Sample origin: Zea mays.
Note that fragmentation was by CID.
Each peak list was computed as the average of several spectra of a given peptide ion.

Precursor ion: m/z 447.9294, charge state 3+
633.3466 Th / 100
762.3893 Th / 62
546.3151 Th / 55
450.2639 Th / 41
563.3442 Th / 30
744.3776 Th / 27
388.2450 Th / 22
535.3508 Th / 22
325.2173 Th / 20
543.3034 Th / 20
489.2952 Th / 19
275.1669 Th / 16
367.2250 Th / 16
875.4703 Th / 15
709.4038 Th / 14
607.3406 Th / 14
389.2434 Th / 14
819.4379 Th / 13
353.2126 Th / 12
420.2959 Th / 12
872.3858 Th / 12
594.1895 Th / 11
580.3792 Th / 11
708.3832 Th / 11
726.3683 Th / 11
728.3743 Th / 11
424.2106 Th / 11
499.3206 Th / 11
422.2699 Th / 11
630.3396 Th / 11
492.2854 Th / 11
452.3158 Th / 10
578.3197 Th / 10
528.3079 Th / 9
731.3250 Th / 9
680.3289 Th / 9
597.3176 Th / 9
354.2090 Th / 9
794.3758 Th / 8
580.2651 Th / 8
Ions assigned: 275.1669 y3, 388.2450 y4, 489.2952 y5, 546.3151 y6, 633.3466 y7, 762.3893 y8, 875.4703 y9, 543.3034 y11++, 607.3406 y12++, 354.2090 b3, 580.3792 b5, 709.4038 b6, 528.3079 y6-H2O, 744.3776 y8-H2O, 450.2639 b4-NH3, 563.3442 b5-NH3, 452.3158 int KPLL, 597.3176 int PLLESG
Likeliest peptide: QKPLLESGTLGAK
Estimated confidence: near certain, 99%
Next best: -
Share of listed intensity explained: 65%